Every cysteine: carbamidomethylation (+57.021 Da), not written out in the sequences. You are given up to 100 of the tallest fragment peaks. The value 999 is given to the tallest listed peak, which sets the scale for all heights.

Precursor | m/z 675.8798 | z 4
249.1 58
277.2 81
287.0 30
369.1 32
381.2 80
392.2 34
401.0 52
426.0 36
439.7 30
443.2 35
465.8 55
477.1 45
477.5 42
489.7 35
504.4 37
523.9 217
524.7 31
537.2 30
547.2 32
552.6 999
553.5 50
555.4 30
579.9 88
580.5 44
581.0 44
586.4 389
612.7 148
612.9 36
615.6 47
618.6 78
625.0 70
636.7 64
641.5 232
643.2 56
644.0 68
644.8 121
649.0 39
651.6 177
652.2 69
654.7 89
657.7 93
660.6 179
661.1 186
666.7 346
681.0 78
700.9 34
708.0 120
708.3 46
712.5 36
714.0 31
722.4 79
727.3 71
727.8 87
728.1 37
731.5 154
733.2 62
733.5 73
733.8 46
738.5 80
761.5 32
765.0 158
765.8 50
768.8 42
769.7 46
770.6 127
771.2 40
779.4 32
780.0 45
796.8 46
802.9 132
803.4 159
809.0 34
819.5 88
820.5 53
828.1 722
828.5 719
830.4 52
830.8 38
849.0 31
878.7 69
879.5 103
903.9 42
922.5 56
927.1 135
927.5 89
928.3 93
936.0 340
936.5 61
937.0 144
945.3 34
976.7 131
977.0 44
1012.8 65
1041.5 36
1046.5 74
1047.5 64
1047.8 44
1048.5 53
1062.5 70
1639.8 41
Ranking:
1) YINIGVAVDTPNGLVVPVFKDVN(+0.98)KK | weak
2) YINIGVAVDTPN(+0.98)GLVVPVFKDVNKK | very weak
The peaks do not settle the modification site.
Observed mass: 2699.490 Da
Annotated peaks, assuming the first:
| m/z | ion |
|---|---|
| 277.2 | b2 |
| 504.4 | b4 |
| 523.9 | b10(2+) |
| 552.6 | y15(3+) |
| 586.4 | y16(3+) |
| 657.7 | y18(3+) or b13(2+) |
| 660.6 | b6 |
| 731.5 | b7 |
| 765.0 | y22-H2O(3+) |
| 770.6 | y14-H2O(2+) |
| 828.1 | y15(2+) |
| 878.7 | y16(2+) |
| 879.5 | y7 |
| 927.1 | y17-H2O(2+) |
| 936.0 | y17(2+) |

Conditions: The biological material was derived from Escherichia coli. Experimental condition: material: cells. The peptides come from proteins digested with trypsin. Instrument | LTQ Orbitrap Elite. Expect fragment mass errors of up to 0.5 m/z.